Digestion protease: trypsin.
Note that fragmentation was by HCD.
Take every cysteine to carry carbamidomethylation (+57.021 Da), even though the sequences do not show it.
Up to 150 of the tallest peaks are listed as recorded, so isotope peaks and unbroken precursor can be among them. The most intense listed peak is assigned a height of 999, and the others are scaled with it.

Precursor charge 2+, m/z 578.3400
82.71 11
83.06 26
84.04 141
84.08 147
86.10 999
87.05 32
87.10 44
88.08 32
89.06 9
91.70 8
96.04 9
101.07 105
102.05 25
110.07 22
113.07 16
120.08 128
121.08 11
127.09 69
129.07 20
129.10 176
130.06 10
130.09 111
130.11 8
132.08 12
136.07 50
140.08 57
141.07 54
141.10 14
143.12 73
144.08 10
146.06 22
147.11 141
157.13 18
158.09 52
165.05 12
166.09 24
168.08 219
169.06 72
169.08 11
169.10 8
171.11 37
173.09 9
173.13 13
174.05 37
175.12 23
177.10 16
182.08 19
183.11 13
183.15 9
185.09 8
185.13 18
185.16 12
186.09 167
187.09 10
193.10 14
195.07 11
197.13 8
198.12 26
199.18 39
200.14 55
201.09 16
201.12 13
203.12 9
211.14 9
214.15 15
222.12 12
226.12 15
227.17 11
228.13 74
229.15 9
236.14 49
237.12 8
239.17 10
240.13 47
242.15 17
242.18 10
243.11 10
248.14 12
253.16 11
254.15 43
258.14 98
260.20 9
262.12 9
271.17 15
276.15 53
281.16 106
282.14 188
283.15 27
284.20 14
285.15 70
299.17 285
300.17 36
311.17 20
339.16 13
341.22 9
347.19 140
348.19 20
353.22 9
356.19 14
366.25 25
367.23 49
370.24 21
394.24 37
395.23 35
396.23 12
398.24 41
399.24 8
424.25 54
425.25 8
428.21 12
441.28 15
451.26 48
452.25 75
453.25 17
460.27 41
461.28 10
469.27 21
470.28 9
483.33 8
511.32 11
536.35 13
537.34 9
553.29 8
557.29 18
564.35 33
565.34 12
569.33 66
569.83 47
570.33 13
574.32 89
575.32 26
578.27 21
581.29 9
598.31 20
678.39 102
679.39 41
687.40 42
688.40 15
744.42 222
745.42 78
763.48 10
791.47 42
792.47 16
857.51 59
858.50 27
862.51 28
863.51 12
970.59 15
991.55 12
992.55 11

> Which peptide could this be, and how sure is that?
QGLLGINIAEK
Certainty: very strong

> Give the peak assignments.
84.04 = immonium E-H2O | 84.08 = immonium K-NH3 | 86.10 = immonium L/I | 87.05 = immonium N | 87.10 = immonium L/I 13C | 101.07 = a1 | 102.05 = immonium E | 129.10 = y1-H2O | 130.09 = y1-NH3 | 130.11 = y1-H2O 13C | 143.12 = internal GL-CO | 147.11 = y1 | 157.13 = internal IA-CO | 158.09 = a2 | 168.08 = b2-H2O | 169.06 = b2-NH3 | 169.08 = b2-H2O 13C | 171.11 = internal GL | 173.09 = internal AE-CO | 185.13 = internal IA | 186.09 = b2 | 187.09 = b2 13C | 199.18 = internal LL-CO | 200.14 = internal IN-CO | 201.09 = internal AE | 227.17 = internal LL | 228.13 = internal IN | 258.14 = y2-H2O | 271.17 = a3 | 276.15 = y2 | 281.16 = b3-H2O | 282.14 = b3-NH3 | 283.15 = b3-NH3 13C | 284.20 = internal GLL | 285.15 = internal GIN | 299.17 = b3 | 300.17 = b3 13C | 341.22 = internal INI | 347.19 = y3 | 348.19 = y3 13C | 394.24 = b4-H2O | 395.23 = b4-NH3 | 398.24 = internal LGIN | 399.24 = internal LGIN 13C | 428.21 = internal NIAE | 441.28 = a5 | 451.26 = b5-H2O | 452.25 = b5-NH3 | 453.25 = b5-NH3 13C | 460.27 = y4 | 461.28 = y4 13C | 469.27 = b5 | 470.28 = b5 13C | 557.29 = y5-NH3 | 564.35 = b6-H2O | 569.33 = precursor-H2O^2 | 569.83 = precursor-H2O^2 13C | 574.32 = y5 | 575.32 = y5 13C | 678.39 = b7-H2O | 679.39 = b7-H2O 13C | 687.40 = y6 | 688.40 = y6 13C | 744.42 = y7 | 745.42 = y7 13C | 791.47 = b8-H2O | 792.47 = b8-H2O 13C | 857.51 = y8 | 858.50 = y8 13C | 862.51 = b9-H2O | 863.51 = b9-H2O 13C | 970.59 = y9 | 991.55 = b10-H2O | 992.55 = b10-H2O 13C

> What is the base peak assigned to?
Ion immonium L/I is the peak at m/z 86.10: the immonium ion of leucine or isoleucine.

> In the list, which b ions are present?
b2, b3 and b5.

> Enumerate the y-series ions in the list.
y1, y2, y3, y4, y5, y6, y7, y8 and y9.

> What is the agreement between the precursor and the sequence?
The m/z should be 578.3402 in theory, so the error is -0.4 ppm.